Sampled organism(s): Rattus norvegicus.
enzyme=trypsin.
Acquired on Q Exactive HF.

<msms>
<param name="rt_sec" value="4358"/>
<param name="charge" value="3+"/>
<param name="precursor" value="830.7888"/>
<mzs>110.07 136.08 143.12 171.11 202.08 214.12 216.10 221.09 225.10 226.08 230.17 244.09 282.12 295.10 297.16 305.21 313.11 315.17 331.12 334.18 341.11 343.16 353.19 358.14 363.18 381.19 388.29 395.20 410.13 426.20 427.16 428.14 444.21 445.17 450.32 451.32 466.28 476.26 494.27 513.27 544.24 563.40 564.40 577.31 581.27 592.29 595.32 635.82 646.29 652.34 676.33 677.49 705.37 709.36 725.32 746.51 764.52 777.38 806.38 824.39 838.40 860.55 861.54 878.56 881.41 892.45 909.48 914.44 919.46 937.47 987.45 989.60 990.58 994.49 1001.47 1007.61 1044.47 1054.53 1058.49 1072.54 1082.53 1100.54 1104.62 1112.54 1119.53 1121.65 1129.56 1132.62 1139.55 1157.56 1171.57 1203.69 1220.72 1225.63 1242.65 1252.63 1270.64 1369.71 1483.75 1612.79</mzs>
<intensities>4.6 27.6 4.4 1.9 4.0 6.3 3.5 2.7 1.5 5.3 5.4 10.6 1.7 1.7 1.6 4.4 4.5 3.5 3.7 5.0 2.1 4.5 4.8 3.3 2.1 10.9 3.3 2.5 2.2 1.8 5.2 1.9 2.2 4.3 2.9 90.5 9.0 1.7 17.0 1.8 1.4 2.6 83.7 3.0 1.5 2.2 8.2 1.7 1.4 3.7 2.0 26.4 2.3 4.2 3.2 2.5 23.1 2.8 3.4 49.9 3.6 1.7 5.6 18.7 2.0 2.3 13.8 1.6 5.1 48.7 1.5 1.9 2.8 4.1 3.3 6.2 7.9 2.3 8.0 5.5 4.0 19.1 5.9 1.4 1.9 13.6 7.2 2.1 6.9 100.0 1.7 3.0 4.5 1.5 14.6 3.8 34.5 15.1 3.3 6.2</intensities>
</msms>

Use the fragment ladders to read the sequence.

Precursor m/z 830.7888 at 3+ works out to 2489.345 Da neutral mass.

y series, read from the C-terminus, starting from water plus a proton (19.018):
y1 451.32: +432.30 = K(+304.21)
y2 564.40: +113.08 = L/I
y3 677.49: +113.09 = L/I
y4 764.52: +87.03 = S
y5 878.56: +114.04 = N
y6 1007.61: +129.05 = E
y7 1121.65: +114.04 = N
y8 1220.72: +99.07 = V
Remainder from the last y ion to MH+: 1269.63 = a gap (residues unknown)

b ions in order from the N-terminus, measured from a proton (1.007):
b(n) 381.19: +380.18 = a gap (residues unknown)
b(n) 494.27: +113.08 = L/I
b(n) 595.32: +101.05 = T
b(n) 652.34: +57.02 = G
b(n) 709.36: +57.02 = G
b(n) 824.39: +115.03 = D
b(n) 937.47: +113.08 = L/I
b(n) 1100.54: +163.07 = Y
b(n) 1157.56: +57.02 = G
b(n) 1270.64: +113.08 = L/I
b(n) 1369.71: +99.07 = V
b(n) 1483.75: +114.04 = N
b(n) 1612.79: +129.04 = E

Reading, N- to C-terminus: [gap 380.18]LTGGDLYGLVNENSLLK[+304.2071] (unresolved stretches are given as masses). Each L may be isoleucine.

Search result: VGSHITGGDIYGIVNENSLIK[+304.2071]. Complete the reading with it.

380.18 Da is VGSH, whose residues add up to 380.181.
Peptide mass: 2489.345 Da (calculated).

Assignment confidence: firm
Annotated peaks:
1157.56: b12
451.32: y1
564.40: y2
824.39: b9
937.47: b10
1270.64: b13
136.08: immonium Y
677.49: y3
764.52: y4
1100.54: b11
878.56: y5
494.27: b5
1369.71: b14
1242.65: a13
909.48: a10
1121.65: y7
381.19: b4
244.09: internal NE
466.28: a5
595.32: b6
1129.56: a12
1139.55: b12-H2O
214.12: internal VN
1612.79: b16
1007.61: y6
1104.62: y7-NH3
861.54: y5-NH3
1072.54: a11
226.08: internal NE-H2O
919.46: b10-H2O
334.18: internal IYG
353.19: a4
110.07: immonium H
343.16: internal VNE
1220.72: y8
313.11: internal ENS-H2O
305.21: cleaved tag
143.12: internal GI-CO
445.17: internal NENS
709.36: b8
1082.53: b11-H2O
202.08: internal NS
1252.63: b13-H2O
331.12: internal ENS
652.34: b7
216.10: internal TGG
315.17: internal NSL
806.38: b9-H2O
358.14: internal NEN
1483.75: b15
1203.69: y8-NH3
577.31: b6-H2O
990.58: y6-NH3
221.09: internal YG
746.51: y4-H2O
395.20: internal GSHI
444.21: internal ENSL
363.18: b4-H2O
989.60: y6-H2O
171.11: internal GI
476.26: b5-H2O
282.12: internal GSH
635.82: b13 2+
860.55: y5-H2O
297.16: internal NSL-H2O
225.10: internal SH